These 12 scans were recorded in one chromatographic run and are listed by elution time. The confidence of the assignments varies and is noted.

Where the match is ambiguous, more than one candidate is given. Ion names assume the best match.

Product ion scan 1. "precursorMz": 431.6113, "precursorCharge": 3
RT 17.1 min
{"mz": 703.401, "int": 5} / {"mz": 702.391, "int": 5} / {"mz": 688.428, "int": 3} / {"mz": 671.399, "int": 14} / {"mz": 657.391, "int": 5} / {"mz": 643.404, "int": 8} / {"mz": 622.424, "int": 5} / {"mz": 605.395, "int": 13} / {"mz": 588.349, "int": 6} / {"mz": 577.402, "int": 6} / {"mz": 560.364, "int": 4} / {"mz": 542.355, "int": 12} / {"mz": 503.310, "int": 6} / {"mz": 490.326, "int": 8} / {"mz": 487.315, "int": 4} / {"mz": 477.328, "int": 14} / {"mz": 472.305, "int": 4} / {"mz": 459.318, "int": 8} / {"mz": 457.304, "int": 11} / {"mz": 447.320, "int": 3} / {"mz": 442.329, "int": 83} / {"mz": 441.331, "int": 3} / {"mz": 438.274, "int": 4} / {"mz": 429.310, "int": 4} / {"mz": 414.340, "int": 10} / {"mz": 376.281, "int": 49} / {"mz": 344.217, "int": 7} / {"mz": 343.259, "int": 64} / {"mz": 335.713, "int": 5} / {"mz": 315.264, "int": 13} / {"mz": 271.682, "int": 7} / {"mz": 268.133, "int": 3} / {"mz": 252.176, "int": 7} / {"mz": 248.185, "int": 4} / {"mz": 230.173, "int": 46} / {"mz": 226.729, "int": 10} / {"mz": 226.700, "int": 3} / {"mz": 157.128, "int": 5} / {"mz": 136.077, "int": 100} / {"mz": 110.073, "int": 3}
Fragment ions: y1 +K(+229.16) (376.281); y2 +T (477.328); y3 +T(-18.01) (560.364); y4 +Q (688.428); b1 +(+229.16)-L (343.259); b2 +V (442.329); b3 +Y (605.395); y2-H2O (459.318); y3-H2O (542.355); y3-H2O(2+) (271.682); y4-NH3 (671.399); y4-H2O(2+) (335.713); a1 (315.264); a3 (577.402); imm Y (136.077); intact tag (230.173)
Likeliest peptide: (+229.16)-LVYQT(-18.01)TK(+229.16)
Conf.: probable
Could also be: (+229.16)-LVYQTT(-18.01)K(+229.16) (outside chance)
The doubt is over which residue is modified.
PTMs: a TMT 6/10/11-plex tag on the N-terminus, dehydration on T5 and a TMT 6/10/11-plex tag on K7 | Elemental formula: C55[13C]8H103N11[15N]2O15 | Mass error: +16.6 ppm | Order not shown by the fragments: none

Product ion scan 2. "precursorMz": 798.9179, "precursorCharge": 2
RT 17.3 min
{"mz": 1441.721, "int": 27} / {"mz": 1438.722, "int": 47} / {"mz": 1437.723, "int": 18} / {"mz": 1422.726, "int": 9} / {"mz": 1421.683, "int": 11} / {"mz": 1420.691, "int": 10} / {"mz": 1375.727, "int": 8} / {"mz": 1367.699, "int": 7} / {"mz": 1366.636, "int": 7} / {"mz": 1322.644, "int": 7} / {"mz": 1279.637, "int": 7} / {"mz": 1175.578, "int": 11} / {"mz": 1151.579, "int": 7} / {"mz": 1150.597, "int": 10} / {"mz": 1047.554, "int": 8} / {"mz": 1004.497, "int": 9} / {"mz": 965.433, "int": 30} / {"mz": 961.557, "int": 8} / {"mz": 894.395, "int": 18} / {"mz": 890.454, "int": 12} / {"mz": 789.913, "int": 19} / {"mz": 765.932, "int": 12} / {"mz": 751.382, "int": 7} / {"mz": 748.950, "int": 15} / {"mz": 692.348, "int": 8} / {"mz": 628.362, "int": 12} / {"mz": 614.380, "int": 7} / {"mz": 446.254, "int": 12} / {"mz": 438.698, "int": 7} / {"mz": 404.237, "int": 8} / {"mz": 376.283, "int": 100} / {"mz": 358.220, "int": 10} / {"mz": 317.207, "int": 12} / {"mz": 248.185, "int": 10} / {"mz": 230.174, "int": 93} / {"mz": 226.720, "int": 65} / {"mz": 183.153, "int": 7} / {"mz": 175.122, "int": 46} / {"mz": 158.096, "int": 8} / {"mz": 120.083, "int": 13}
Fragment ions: y1 +R (175.122); y10 (1150.597); y11 +E (1279.637); b1 +(+229.16)-S (317.207); b2 +E (446.254); b6 (894.395); b7 +A (965.433); b9 +PI (1175.578); b10 +F (1322.644); y1-NH3 (158.096); y3-NH3 (404.237); y5-NH3 (614.380); prec-NH3(2+) (789.913); int(PIF) (358.220); imm F (120.083); intact tag (230.174)
Likeliest peptide: (+229.16)-SENC(+57.02)SSAPIFVR isolated at M+1
Conf.: secure
Could also be: n/a
PTMs: a TMT 6/10/11-plex tag on the N-terminus and carbamidomethylation on C4 | Elemental formula: C65[13C]4H111N18[15N]O22S | Order not shown by the fragments: N3-S6, P8-I9

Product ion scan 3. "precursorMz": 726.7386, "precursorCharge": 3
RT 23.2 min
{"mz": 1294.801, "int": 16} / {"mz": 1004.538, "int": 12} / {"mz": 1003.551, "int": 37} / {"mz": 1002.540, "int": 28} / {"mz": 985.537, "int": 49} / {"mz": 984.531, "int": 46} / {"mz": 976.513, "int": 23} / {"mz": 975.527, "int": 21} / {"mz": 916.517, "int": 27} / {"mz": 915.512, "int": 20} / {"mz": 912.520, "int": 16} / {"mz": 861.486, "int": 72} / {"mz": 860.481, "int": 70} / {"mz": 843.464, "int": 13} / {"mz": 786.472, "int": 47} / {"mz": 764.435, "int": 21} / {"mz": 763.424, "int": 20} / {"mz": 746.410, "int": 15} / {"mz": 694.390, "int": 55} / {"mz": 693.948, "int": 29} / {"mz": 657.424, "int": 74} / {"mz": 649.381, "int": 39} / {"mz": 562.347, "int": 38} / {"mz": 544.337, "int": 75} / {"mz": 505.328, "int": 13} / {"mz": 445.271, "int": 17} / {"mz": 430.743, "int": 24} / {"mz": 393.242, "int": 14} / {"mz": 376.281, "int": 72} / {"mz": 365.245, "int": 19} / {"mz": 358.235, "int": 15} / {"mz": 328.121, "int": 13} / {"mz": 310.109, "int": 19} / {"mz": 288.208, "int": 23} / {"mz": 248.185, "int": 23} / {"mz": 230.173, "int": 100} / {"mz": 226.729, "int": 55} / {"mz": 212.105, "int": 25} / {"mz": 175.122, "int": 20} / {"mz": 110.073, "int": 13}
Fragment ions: y1 +K(+229.16) (376.281); y2 +E (505.328); y3 +G (562.347); y4 +S (649.381); y5 +N (763.424); y6 +P (860.481); y6(2+) (430.743); b1 +(+229.16)-Q (358.235); b2 +S (445.271); b3 +V (544.337); b4 +I (657.424); b5 +E (786.472); b6 +E (915.512); b7 +S (1002.540); y5-NH3 (746.410); y6-NH3 (843.464); b7-H2O (984.531); int(PN) (212.105); intact tag (230.173); y5 isotope (764.435); y6 isotope (861.486); b6 isotope (916.517); b7-H2O isotope (985.537); b7 isotope (1003.551); b7 2nd isotope (1004.538)
Likeliest peptide: (+229.16)-QSVIEESVVDPNSGEK(+229.16) isolated at M+3
Conf.: secure
Could also be: n/a
PTMs: a TMT 6/10/11-plex tag on the N-terminus and a TMT 6/10/11-plex tag on K16 | Elemental formula: C87[13C]8H157N21[15N]2O34 | Order not shown by the fragments: V8-D10

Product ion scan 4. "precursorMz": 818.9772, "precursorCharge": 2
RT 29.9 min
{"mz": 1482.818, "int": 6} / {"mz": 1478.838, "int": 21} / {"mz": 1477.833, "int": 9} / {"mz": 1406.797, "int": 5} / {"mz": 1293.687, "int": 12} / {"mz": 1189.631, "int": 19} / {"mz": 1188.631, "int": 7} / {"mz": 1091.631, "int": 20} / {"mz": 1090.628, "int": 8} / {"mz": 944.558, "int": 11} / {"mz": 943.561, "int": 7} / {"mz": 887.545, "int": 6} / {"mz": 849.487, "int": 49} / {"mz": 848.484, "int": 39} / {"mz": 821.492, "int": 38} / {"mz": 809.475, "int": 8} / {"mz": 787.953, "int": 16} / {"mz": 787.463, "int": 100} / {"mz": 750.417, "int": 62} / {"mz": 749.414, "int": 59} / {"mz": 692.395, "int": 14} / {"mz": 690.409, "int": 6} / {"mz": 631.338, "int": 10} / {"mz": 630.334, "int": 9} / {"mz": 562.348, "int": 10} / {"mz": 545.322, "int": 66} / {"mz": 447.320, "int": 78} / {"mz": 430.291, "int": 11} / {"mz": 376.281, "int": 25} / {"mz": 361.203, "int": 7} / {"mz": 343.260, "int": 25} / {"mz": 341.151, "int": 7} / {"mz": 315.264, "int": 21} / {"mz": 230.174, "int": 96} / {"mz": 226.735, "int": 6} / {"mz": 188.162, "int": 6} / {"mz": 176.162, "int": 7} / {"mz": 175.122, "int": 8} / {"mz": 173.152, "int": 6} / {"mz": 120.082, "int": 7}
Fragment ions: y1 +K(+229.16) (376.281); y2 +A (447.320); y3 +D (562.348); y5 +GA (690.409); y6 +P (787.463); y8 +GV (943.561); y9 +F (1090.628); b1 +(+229.16)-L (343.260); b2 +S (430.291); b3 +D (545.322); b4 +F (692.395); b5 +G (749.414); b6 +V (848.484); b10 (1188.631); a1 (315.264); int(PGAD) (341.151); imm F (120.082); intact tag (230.174); b5 isotope (750.417); b6 isotope (849.487); y8 isotope (944.558); y9 isotope (1091.631); b10 isotope (1189.631)
Likeliest peptide: (+229.16)-LSDFGVPGADAK(+229.16) isolated at M+2
Conf.: secure
Could also be: n/a
PTMs: a TMT 6/10/11-plex tag on the N-terminus and a TMT 6/10/11-plex tag on K12 | Elemental formula: C68[13C]8H121N15[15N]2O22 | Order not shown by the fragments: G8-A9

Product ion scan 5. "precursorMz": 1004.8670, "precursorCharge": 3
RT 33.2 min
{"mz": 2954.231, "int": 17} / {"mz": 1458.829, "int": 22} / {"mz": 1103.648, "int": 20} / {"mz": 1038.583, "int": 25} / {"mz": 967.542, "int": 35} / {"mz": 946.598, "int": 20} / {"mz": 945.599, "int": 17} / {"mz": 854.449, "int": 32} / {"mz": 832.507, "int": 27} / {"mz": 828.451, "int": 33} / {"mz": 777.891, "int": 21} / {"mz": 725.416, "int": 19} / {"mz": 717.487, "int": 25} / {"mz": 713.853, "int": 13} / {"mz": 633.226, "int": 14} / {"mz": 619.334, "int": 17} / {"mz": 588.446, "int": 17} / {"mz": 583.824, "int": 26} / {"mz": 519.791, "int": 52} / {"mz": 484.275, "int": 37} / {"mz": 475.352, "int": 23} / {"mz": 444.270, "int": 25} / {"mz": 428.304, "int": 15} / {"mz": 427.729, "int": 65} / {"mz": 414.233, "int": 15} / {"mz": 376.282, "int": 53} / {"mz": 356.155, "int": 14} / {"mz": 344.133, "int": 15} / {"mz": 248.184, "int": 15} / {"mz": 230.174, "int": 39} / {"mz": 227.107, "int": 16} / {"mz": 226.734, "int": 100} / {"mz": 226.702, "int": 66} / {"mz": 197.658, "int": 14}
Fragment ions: y1 +K(+229.16) (376.282); y2 +V (475.352); y3 +L (588.446); y4 +E (717.487); y5 +D (832.507); y6 +I (945.599); y8 +SA (1103.648); y11 +PEE (1458.829); b2 +(+229.16)-VV (428.304); b4 +C(+57.02)H (725.416); b5 +E (854.449); b5(2+) (427.729); b6 +L (967.542); b6(2+) (484.275); b7 +A (1038.583); b7(2+) (519.791); b8(2+) +Q (583.824); b9(2+) +A (619.334); b12(2+) +SN(+0.98)D (777.891); int(PE) (227.107); int(PEE) (356.155); intact tag (230.174)
Likeliest peptide: (+229.16)-VVC(+57.02)HELAQASN(+0.98)DPEESAIDELVK(+229.16)
Conf.: uncertain
Could also be: (+229.16)-VVC(+57.02)HELAQASNDPEESAIDELVK(+229.16) isolated at M+1 (outside chance)
Either deamidation, or the instrument picked a heavier isotope.

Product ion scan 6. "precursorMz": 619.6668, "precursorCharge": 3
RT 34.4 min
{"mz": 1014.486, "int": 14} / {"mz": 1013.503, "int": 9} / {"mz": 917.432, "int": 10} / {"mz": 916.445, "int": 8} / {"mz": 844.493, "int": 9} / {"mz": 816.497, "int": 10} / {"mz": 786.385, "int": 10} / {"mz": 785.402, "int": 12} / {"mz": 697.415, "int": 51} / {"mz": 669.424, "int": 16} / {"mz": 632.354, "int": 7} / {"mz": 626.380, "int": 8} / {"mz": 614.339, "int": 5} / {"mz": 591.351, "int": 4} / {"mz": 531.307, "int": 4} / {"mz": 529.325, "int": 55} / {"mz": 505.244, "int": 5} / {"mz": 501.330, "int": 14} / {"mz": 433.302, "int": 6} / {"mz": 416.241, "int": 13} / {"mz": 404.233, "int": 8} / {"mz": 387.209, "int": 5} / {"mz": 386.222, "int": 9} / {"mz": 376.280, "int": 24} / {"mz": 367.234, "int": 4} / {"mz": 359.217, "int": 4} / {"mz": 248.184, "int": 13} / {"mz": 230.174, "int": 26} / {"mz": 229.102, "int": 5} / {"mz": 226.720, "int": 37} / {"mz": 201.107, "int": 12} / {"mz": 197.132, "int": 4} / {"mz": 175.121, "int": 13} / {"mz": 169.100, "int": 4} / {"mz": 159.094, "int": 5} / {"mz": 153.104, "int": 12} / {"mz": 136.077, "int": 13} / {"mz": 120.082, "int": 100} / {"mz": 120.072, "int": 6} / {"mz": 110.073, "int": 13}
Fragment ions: none
Likeliest peptide: no peptide assigned

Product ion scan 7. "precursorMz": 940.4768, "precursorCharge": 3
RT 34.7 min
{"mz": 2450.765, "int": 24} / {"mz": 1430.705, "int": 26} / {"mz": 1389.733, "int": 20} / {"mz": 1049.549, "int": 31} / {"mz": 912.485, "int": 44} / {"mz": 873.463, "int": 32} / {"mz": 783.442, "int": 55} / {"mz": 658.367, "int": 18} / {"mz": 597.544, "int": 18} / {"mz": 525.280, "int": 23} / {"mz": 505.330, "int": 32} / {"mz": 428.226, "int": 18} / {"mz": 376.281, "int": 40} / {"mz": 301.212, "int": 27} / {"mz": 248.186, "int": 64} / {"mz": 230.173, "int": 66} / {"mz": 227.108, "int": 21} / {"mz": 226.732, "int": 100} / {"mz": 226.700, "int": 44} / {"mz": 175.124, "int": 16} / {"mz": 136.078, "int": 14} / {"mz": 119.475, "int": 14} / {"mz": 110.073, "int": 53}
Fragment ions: y1 +K(+229.16) (376.281); y2 +E (505.330); y4 +FM (783.442); y5 +E (912.485); y6 +H (1049.549); y6(2+) (525.280); b1 +(+229.16)-A (301.212); b4 +WGN (658.367); b6 +QS (873.463); b11 (1430.705); int(PE) (227.108); imm H (110.073); intact tag (230.173)
Likeliest peptide: (+229.16)-AWGNQSIEEADPEIHEFMEK(+229.16) isolated at M+1
Conf.: probable
Could also be: n/a
PTMs: a TMT 6/10/11-plex tag on the N-terminus and a TMT 6/10/11-plex tag on K20 | Elemental formula: C119[13C]8H190N28[15N]2O40S | Order not shown by the fragments: W2-N4, Q5-S6, I7-D11, P12-I14, F17-M18

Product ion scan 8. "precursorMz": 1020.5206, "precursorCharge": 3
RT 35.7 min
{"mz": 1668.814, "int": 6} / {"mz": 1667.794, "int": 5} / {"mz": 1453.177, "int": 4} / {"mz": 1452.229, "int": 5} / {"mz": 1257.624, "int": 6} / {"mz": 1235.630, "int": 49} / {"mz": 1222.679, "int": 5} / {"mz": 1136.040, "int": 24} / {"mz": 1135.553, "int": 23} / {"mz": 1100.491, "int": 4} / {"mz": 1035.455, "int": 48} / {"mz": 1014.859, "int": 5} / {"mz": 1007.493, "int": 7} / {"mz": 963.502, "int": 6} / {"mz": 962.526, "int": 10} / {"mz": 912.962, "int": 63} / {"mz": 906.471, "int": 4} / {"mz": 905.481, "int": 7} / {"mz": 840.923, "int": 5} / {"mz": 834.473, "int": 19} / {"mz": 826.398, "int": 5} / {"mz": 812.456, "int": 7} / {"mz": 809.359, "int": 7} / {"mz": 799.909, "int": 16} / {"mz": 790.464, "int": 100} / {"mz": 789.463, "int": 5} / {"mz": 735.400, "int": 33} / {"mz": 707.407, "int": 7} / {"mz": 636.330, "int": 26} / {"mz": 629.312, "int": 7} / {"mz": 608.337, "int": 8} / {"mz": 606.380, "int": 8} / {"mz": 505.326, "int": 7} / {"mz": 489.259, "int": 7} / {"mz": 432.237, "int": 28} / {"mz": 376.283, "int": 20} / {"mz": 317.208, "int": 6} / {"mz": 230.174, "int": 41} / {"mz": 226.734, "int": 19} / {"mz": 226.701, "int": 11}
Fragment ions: y1 +K(+229.16) (376.283); y2 +E (505.326); y3 +T (606.380); y5 +PS (790.464); y9 (1222.679); y13(2+) (799.909); y15(2+) +PE (912.962); b1 +(+229.16)-S (317.208); b2 +D (432.237); b3 +G (489.259); b4 +F (636.330); b5 +V (735.400); b6 +V (834.473); b7 +Q (962.526); b10 +TGD (1235.630); a4 (608.337); a5 (707.407); intact tag (230.174)
Likeliest peptide: (+229.16)-SDGFVVQTGDPEGPAEGFIDPSTEK(+229.16) with a sodium ion in place of a proton (+21.982 Da) (unlocalised)
Conf.: probable
Could also be: n/a

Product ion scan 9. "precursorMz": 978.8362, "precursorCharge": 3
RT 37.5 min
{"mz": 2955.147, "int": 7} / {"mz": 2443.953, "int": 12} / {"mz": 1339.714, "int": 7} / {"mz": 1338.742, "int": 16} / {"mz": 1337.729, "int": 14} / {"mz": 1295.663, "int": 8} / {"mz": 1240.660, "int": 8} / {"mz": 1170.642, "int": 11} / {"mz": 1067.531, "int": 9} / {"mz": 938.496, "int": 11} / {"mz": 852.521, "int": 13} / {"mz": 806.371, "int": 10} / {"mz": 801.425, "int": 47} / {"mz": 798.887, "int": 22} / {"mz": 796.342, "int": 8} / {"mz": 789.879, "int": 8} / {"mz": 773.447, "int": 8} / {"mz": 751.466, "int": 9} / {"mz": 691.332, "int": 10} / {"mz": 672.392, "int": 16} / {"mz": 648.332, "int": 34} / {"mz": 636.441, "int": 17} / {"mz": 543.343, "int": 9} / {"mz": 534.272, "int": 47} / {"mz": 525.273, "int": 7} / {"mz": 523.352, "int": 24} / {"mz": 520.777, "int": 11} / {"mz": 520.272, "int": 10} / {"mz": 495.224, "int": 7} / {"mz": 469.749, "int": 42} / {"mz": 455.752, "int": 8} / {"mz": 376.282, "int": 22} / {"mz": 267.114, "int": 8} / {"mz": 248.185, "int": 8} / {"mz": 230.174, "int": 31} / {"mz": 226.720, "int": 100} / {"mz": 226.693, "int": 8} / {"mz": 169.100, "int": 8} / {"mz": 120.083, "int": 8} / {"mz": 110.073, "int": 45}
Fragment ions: y1 +K(+229.16) (376.282); y2 +F (523.352); y3 +L (636.441); y4 +D (751.466); y5 +T (852.521); y9 (1240.660); y10 +P (1337.729); b3 +(+229.16)-EIA (543.343); b4 +E (672.392); b5 +E (801.425); b6 +H (938.496); b6(2+) (469.749); b7 +E (1067.531); b7(2+) (534.272); b9 +LD (1295.663); b9(2+) (648.332); b11(2+) +WD (798.887); b7-H2O(2+) (525.273); b11-H2O(2+) (789.879); a5 (773.447); int(PA) (169.100); int(EH) (267.114); int(HELD) (495.224); imm H (110.073); imm F (120.083); intact tag (230.174); y10 isotope (1338.742)
Likeliest peptide: (+229.16)-EIAEEHELDWDPASTETDLFK(+229.16) isolated at M+1
Conf.: secure
Could also be: n/a
PTMs: a TMT 6/10/11-plex tag on the N-terminus and a TMT 6/10/11-plex tag on K21 | Elemental formula: C125[13C]8H199N27[15N]2O45 | Order not shown by the fragments: E1-A3, L8-D9, W10-D11, A13-E16

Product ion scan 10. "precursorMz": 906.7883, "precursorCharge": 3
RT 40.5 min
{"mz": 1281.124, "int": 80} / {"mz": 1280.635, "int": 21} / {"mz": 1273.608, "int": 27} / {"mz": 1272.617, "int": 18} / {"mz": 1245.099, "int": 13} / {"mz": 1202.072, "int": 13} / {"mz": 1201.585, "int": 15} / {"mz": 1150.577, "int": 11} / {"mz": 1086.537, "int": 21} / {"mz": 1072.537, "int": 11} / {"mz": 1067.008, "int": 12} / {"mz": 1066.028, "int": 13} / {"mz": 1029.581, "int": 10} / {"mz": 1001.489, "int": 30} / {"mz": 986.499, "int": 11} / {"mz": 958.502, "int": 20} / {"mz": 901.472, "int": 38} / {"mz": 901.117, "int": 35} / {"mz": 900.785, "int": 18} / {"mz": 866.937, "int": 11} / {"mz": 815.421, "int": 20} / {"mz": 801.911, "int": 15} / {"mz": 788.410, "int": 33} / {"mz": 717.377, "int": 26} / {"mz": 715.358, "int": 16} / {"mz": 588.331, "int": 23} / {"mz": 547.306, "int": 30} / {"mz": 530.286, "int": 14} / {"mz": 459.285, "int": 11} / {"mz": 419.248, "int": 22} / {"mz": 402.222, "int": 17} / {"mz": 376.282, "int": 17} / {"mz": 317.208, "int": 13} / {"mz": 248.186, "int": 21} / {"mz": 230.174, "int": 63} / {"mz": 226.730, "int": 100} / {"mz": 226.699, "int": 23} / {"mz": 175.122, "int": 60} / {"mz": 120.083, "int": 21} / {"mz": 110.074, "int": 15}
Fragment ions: y1 +R (175.122); y3 +PF (419.248); y4 +Q (547.306); y18(2+) (1001.489); y19(2+) +E (1066.028); y22(2+) +AAE (1201.585); b1 +(+229.16)-S (317.208); b3 +AA (459.285); b4 +E (588.331); b5 +E (717.377); b6 +A (788.410); b8 +LQ (1029.581); y3-NH3 (402.222); y4-NH3 (530.286); prec-H2O(3+) (900.785); prec-NH3(3+) (901.117); imm F (120.083); intact tag (230.174); y22(2+) isotope (1202.072)
Likeliest peptide: (+229.16)-SAAEEALQSFSGVTMPNAEQPFR plus a sodium ion in place of a proton (+21.982 Da), site not determined
Conf.: uncertain
Could also be: n/a

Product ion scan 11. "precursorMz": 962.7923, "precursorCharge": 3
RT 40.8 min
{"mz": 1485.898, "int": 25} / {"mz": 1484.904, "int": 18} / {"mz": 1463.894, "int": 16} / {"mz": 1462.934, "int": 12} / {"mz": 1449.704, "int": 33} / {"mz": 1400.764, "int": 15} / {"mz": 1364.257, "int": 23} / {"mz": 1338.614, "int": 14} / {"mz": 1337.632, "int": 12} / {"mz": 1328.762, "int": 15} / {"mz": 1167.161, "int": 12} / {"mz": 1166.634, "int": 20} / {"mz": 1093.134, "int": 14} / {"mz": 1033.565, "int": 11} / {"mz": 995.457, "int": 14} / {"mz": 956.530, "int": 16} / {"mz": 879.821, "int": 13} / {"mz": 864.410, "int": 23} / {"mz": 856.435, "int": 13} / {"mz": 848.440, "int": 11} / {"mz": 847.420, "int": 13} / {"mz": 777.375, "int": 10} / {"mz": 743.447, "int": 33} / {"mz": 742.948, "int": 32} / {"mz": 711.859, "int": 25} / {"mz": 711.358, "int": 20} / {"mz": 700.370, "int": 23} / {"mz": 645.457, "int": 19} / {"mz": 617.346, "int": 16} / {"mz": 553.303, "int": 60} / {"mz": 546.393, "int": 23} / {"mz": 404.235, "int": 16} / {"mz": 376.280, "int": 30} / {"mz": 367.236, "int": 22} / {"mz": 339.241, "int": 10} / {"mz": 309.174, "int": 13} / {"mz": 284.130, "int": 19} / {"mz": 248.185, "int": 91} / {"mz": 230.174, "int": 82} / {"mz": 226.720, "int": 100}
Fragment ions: y4 (404.235); y8 (856.435); y13 (1449.704); b3 +(+229.16)-C(+57.02)NI (617.346); b4 +C(+57.02) (777.375); b5 +S (864.410); b6 +M (995.457); b9 +LND (1337.632); intact tag (230.174); b9 isotope (1338.614)
Likeliest peptide: (+229.16)-C(+57.02)NIC(+57.02)SMLNDVPGEYFSHLDATGR isolated at M+1
Conf.: favoured
Could also be: (+229.16)-C(+57.02)NIC(+57.02)SMLN(+0.98)DVPGEYFSHLDATGR (outside chance)
Either deamidation, or the instrument picked a heavier isotope.

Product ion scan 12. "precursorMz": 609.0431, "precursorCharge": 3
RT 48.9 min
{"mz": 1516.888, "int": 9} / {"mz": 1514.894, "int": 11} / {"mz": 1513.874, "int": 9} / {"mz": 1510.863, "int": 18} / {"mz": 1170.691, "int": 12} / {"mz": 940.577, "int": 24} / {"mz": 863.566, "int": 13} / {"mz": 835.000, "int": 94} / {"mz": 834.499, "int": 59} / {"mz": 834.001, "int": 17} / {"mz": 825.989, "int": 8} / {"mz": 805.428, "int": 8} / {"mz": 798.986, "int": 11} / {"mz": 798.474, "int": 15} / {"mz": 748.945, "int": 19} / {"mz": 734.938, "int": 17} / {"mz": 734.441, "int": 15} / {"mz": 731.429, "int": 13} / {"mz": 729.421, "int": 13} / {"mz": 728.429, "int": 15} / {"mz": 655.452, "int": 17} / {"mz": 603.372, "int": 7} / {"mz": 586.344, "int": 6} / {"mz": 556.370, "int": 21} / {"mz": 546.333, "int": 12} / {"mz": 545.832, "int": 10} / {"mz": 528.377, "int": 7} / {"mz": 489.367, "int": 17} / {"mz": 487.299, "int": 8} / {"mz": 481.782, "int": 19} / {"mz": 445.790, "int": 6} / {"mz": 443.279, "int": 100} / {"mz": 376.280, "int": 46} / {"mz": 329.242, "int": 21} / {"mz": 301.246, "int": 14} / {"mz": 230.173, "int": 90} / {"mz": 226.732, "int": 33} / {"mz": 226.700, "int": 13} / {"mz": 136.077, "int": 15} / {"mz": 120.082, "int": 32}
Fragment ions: y1 +K(+229.16) (376.280); y2 +L (489.367); y6 (863.566); y9 +IGD(+21.98) (1170.691); y12(2+) +NLV (748.945); b1 +(+229.16)-V (329.242); b3 +NL (556.370); a1 (301.246); a3 (528.377); prec-NH3(3+) (603.372); imm F (120.082); intact tag (230.173)
Likeliest peptide: (+229.16)-VNLVIGDGVAFLK(+229.16) with a sodium ion in place of a proton (+21.982 Da); the site is not settled
Conf.: probable
Could also be: n/a

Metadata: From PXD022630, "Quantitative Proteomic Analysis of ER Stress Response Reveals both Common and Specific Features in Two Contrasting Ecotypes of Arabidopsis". The sample is from Arabidopsis thaliana. Sample details: material: whole seedlings. Peptides were generated by digestion with trypsin. Mass spectrometer: Q Exactive. Fragmentation method: HCD.